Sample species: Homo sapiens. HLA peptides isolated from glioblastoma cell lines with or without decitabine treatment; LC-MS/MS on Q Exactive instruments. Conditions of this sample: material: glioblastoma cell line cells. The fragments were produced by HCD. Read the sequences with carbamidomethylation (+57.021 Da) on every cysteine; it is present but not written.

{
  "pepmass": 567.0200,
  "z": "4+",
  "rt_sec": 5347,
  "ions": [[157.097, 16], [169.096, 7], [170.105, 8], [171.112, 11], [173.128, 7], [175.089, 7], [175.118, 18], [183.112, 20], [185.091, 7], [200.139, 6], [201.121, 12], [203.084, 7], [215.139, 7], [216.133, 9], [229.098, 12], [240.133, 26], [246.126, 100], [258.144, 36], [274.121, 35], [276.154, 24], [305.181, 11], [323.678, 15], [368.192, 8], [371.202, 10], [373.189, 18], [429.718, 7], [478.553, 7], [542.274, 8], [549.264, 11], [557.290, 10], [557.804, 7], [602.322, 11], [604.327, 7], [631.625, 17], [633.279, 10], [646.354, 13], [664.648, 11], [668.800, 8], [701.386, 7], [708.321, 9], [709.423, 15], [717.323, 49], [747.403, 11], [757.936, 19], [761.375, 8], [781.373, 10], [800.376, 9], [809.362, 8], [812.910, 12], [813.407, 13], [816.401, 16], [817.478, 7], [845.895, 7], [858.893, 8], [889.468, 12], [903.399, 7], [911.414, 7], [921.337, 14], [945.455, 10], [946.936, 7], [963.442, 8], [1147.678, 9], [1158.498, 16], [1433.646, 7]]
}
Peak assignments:
* 246.126 = a2
* 717.323 = y13++
* 258.144 = y2-H2O
* 274.121 = b2
* 276.154 = y2
* 373.189 = b3
* 631.625 = y17+++
* 323.678 = y5++
* 646.354 = y5
* 664.648 = y18+++
* 171.112 = internal-VA
* 781.373 = y14++
* 633.279 = y11++
* 371.202 = internal-DVR
* 708.321 = y13-H2O++
* 963.442 = y8
* 668.800 = y12++
* 761.375 = y6
* 845.895 = y15++
* 175.089 = internal-AM-CO
* 169.096 = internal-PA
* 203.084 = internal-AM
* 946.936 = y17++
* 1433.646 = y13
* 911.414 = y16++
* 478.553 = y13+++
Proposed sequence: CLVAMEKPASTNSDDVRDEK
Confidence: 0.90
Formula: C91H153N27O36S2 | Share of listed intensity explained: 51% | Bonds covered: 12 of 19 | Observed mass: 2264.051 Da | Residues whose order the peaks leave open: C1-L2, S10-N12, S13-D14, V16-D18, E19-K20